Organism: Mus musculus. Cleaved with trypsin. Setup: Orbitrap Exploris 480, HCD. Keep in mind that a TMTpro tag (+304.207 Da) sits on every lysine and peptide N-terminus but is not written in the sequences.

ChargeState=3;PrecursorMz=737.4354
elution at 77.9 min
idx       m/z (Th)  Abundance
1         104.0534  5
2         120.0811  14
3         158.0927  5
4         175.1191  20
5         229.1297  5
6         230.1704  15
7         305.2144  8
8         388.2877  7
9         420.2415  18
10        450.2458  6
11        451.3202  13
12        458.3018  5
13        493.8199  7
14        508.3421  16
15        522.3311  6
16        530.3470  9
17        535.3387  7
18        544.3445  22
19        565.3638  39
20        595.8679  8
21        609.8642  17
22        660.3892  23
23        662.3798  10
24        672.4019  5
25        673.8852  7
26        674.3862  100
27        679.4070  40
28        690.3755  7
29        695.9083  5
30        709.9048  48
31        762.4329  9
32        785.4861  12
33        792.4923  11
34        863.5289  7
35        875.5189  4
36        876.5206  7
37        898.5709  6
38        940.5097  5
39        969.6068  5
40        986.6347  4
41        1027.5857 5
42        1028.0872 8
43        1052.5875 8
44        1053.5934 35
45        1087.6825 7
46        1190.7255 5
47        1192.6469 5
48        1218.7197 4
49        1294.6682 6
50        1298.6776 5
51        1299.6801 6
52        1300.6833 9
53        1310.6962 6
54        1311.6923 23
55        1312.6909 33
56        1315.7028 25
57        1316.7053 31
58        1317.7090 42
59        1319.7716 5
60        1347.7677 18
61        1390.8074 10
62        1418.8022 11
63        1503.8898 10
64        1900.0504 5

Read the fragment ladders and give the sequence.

Precursor m/z 737.4354, charge 3+, neutral mass 2209.284 Da.

y ladder (C-terminus first), start = water + proton (19.018):
y1 451.3202: +432.3024 = K(+304.21)
y2 508.3421: +57.0219 = G
y3 565.3638: +57.0217 = G
y4 679.4070: +114.0432 = N
y5 792.4923: +113.0853 = L/I
y6 863.5289: +71.0366 = A
From: last y ion; to: whole peptide (MH+); difference: 1346.76 = an unresolved gap

b ladder, starting at 1.007 for a proton, read from the N-terminus:
b1 420.2415: +419.2342 = D with the terminal +304.21
b ion 986.6347: +566.3932 = an unresolved gap
b ion 1087.6825: +101.0478 = T
b ion 1218.7197: +131.0372 = M
b ion 1347.7677: +129.0480 = E
b ion 1418.8022: +71.0345 = A

So far the sequence reads D(566.3932 Da)TMEALNGGK, with masses in place of the unread parts. Each L may be isoleucine.

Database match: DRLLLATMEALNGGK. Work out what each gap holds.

Gap 566.3932 -> RLLLA (566.390)
Its calculated mass is 2209.275 Da, and the precursor gives 2209.284.

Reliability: 0.99
Fragment assignments:
104.0534: Imm-M
305.2144: intact tag
420.2415: b1
451.3202: y1
458.3018: b5++
493.8199: b6++
508.3421: y2
535.3387: b7-H2O++
544.3445: b7++
565.3638: y3
609.8642: b8++
662.3798: y4-NH3
672.4019: b3-NH3
674.3862: b9++
679.4070: y4
709.9048: b10++
785.4861: b4-NH3
792.4923: y5
863.5289: y6
898.5709: b5-NH3
969.6068: b6-NH3
986.6347: b6
1087.6825: b7
1190.7255: a8
1218.7197: b8
1319.7716: a9
1347.7677: b9
1390.8074: a10
1418.8022: b10
Likely interfering peptide: DLTQLFGFAR/2 at m/z 736.42, with y1 175.1191, y4 450.2458, b4 762.4329, b5 875.5189, y9 1052.5875